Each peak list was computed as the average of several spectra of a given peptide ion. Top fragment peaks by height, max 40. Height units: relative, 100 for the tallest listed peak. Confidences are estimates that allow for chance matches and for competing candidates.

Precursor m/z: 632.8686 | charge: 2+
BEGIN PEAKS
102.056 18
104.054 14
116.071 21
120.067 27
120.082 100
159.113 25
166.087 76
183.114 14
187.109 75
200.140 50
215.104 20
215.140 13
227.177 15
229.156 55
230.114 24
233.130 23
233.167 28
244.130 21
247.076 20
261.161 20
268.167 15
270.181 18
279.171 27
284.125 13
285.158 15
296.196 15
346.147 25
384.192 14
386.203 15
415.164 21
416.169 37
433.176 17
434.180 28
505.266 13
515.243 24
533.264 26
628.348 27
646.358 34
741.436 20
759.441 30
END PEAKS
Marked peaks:
166.087	y1
279.171	y2
261.161	b2
646.358	b6
759.441	b7
628.348	b6-H2O
741.436	b7-H2O
233.167	a2
270.181	internal-GVI
285.158	internal-QGV
386.203	internal-TQGV
120.082	immonium F
Leading candidate: IFTQGVILNIF
Certainty: almost certain
Chemical formula: C62H97N13O15 | Theoretical neutral mass: 1263.7227 Da | Protein: Glucose-6-phosphate isomerase (pgi, P0A6T1) | Location: 493-503 | Protein's organism: Escherichia coli

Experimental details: Origin (species): Escherichia coli. MS/MS fragmentation: HCD.